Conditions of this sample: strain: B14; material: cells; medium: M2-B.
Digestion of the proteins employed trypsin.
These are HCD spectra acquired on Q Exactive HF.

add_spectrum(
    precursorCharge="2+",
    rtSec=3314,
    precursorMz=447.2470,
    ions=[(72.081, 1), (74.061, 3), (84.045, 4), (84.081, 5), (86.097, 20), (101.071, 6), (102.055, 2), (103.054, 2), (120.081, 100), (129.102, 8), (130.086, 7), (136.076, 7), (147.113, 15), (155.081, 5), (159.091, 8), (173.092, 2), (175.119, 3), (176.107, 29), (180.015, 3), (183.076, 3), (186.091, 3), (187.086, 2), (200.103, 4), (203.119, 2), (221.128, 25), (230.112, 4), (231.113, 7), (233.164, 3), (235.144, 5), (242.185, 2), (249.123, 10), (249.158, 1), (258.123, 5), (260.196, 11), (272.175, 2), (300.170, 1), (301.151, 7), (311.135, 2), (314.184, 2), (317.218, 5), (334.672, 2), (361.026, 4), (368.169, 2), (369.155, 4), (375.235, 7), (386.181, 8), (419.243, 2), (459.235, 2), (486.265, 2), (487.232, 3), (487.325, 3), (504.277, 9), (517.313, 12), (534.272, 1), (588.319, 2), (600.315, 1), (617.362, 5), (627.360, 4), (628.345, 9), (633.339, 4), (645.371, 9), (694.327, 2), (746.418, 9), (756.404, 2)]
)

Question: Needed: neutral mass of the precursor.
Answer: It comes to 892.479 Da, via (m/z − 1.00728) × 2.

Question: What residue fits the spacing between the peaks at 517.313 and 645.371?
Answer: The step is 128.058; glutamine (Q) has residue mass 128.059 and matches it.

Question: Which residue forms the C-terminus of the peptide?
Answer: Lysine (K)

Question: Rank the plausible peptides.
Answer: FTQAWLK
Assignment confidence: almost certain, 99%
Also possible: none close

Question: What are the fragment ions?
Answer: 74.061 Imm-T, 84.045 Imm-Q-NH3, 84.081 Imm-K-NH3, 86.097 Imm-L/I, 101.071 Imm-Q, 120.081 Imm-F, 129.102 y1-H2O, 130.086 y1-NH3, 147.113 y1, 159.091 Imm-W, 200.103 int QA, 221.128 a2, 230.112 int TQ, 231.113 b2-H2O, 242.185 y2-H2O, 249.123 b2, 258.123 int AW, 260.196 y2, 272.175 int WL-CO, 300.170 int WL, 301.151 int TQA, 386.181 int QAW, 487.232 int TQAW, 517.313 y4, 628.345 y5-NH3, 645.371 y5, 746.418 y6

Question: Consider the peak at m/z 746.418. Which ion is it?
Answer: The ion at m/z 746.418 is y6, corresponding to the last 6 residues (TQAWLK), charge 1+.

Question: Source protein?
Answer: Maltodextrin phosphorylase (malP, D8DWT3), residues 474 to 480.

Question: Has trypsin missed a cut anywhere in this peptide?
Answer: The peptide contains none.